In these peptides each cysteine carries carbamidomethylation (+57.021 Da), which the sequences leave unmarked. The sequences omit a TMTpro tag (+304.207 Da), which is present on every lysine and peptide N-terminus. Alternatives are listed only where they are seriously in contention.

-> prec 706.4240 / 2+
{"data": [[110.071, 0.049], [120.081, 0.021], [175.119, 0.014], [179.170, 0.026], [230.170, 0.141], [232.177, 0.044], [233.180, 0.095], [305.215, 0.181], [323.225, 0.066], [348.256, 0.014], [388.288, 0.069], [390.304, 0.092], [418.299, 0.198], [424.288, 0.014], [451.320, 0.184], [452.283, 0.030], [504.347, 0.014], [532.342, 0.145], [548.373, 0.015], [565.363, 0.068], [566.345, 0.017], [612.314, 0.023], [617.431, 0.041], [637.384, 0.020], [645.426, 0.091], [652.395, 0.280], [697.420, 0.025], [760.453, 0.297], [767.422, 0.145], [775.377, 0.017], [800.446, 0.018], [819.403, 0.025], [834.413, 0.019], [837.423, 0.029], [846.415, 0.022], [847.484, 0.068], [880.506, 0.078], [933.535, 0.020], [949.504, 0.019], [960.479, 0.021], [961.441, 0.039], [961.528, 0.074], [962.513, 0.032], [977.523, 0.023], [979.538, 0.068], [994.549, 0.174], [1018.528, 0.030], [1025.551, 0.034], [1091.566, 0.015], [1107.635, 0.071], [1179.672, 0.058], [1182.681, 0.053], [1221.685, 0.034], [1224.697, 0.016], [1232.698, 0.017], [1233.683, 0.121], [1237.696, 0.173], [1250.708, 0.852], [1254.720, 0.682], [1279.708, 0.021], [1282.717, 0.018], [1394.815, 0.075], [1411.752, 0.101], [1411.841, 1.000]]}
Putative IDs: {"LNLDSNK": "99%"}
Calculated monoisotopic mass: 1410.8328 Da | Share of listed intensity explained: 49% | Cleavages seen: 6 of 6 | Measured neutral mass: 1410.833 Da
What each peak is: cleaved tag (305.215); a1 (390.304); b1 (418.299); y1 (451.320); a2 (504.347); b2 (532.342); y2 (565.363); a3 (617.431); b3 (645.426); y3 (652.395); prec-H2O++ (697.420); b4 (760.453); y4 (767.422); b5 (847.484); y5 (880.506); a6 (933.535); b6 (961.528); y6-NH3 (977.523); y6 (994.549); prec (1411.841)

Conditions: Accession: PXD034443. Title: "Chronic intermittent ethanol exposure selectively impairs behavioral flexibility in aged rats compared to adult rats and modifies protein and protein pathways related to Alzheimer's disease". The specimen is from Rattus norvegicus. Recorded for this sample: material: hippocampus; time: aged (70 weeks old at start); tmt mix: ethanol gavage and water gavage rats; fraction: 9. Cleavage enzyme: trypsin. Note that the instrument was Q Exactive HF.